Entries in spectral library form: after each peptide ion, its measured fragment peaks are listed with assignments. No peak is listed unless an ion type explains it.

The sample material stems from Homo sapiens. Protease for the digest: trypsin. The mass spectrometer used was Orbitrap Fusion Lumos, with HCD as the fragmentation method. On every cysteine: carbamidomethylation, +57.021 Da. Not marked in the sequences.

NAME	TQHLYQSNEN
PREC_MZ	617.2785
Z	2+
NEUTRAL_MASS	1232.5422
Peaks
133.061:94 y1
136.076:30 immonium Y
202.083:21 int(SN)
216.099:12 int(QS)
230.115:14 b2
244.094:95 y2-H2O
251.152:24 int(HL)
262.105:18 y2
331.127:23 int(SNE)
367.174:100 b3
452.264:19 a4
480.259:87 b4
542.275:14 int(QHLY)
615.328:16 a5
643.323:65 b5
771.383:63 b6
840.404:22 b7-H2O
858.415:25 b7
954.446:15 b8-H2O
972.458:30 b8
1101.500:27 b9
//
Match confidence: 99%